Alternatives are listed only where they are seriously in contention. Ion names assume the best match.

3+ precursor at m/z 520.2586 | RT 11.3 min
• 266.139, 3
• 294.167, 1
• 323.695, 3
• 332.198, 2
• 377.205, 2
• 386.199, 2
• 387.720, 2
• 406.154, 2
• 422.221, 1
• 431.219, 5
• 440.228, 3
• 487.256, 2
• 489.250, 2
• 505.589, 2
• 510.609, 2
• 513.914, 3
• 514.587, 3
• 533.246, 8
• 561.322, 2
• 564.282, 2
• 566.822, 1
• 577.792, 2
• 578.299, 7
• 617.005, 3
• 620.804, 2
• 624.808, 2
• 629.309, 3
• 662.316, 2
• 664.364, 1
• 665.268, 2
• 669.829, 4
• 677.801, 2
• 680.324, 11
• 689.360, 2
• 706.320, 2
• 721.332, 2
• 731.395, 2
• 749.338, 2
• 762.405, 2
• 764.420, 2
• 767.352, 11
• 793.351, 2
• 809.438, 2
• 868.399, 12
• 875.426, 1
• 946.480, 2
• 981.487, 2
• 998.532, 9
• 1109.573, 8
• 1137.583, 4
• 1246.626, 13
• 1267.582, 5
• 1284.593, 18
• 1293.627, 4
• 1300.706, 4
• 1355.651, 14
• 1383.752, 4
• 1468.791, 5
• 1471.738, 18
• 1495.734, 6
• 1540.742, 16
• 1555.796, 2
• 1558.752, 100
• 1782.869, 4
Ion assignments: 533.246 = y5+ | 680.324 = y6+ +F | 767.352 = y7+ +S | 868.399 = y8+ +T | 981.487 = y9+ +I | 1109.573 = y10+ +K | 1246.626 = y11+ +H | 1471.738 = y13+ +PQ | 578.299 = b5+ | 440.228 = b8++ +ITS | 1284.593 = b11+ +FEE | 1355.651 = b12+ +A | 386.199 = y4-H2O+ | 662.316 = y6-H2O+ | 749.338 = y7-H2O+ | 387.720 = b7-H2O++ | 431.219 = b8-H2O++ | 1137.583 = b10-H2O+ | 1267.582 = b11-NH3+ | 669.829 = b12-NH3++ | 514.587 = p-NH3+++ | 1558.752 = p+ | 406.154 = internal-FEE
Candidate: SPQHKITSFEEAKG (prob. 99%)
Chemical formula: C68H107N19O23 | Precursor mass error: -15.9 ppm | Share of listed intensity explained: 68% | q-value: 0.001 | Organism: Rattus norvegicus | Order not shown by the fragments: P2-Q3, K13-G14

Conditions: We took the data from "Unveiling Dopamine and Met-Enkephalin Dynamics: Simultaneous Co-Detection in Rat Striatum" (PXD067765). Species of origin: Rattus norvegicus. Fast-scan cyclic voltammetry at carbon microelectrodes was used to co-detect dopamine and met-enkephalin release in rat striatal slices under electrical stimulation of varying parameters. Peptides released from slices were captured on C18 microbeads and analysed by mass spectrometry to validate the enkephalin signals. Conditions of this sample: material: striatal slice releasate; extract: C18 microbead capture. Enzyme field: none; sample not digested. The measurements were made on timsTOF Pro 2.